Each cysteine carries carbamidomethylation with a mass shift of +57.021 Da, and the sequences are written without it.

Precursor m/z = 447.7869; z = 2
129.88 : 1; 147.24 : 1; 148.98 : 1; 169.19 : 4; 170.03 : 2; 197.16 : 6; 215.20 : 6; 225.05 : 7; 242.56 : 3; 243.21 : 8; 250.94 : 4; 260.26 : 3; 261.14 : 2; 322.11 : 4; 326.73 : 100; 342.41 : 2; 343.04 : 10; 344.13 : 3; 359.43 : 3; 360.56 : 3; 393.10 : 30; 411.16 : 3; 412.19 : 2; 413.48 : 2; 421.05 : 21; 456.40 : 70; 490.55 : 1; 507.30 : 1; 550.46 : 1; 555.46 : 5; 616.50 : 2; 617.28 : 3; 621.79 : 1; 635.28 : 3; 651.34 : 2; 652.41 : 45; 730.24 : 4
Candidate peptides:
  ELPVPVLK | firm
Mods: none | Chemical formula: C43H75N9O11 | Monoisotopic mass: 893.5586 Da | Intensity explained: 68% | Cleavages seen: 5 of 7 | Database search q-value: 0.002 | Protein match: Probable licABCH operon regulator (licR, P46321) | Residues: 466-473 | Neutral mass: 893.559 Da
Identified fragments:
260.26: y2
359.43: y3
456.40: y4
555.46: y5
652.41: y6
326.73: y6^2+
243.21: b2
225.05: b2-H2O
322.11: b3-H2O
215.20: a2

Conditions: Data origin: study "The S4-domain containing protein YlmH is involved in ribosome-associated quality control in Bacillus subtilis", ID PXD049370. In terms of species, the sample is from Bacillus subtilis subsp. subtilis str. 168. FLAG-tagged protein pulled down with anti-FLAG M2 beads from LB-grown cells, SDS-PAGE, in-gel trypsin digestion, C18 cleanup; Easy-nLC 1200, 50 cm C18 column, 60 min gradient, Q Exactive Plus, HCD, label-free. Sample details: strain: 168; material: cells; medium: LB; extract: anti-FLAG affinity pull-down, in-gel tryptic digest. The digest was prepared with trypsin. For these measurements the instrument was Q Exactive Plus. The fragment scans are low resolution (about ±0.5 m/z).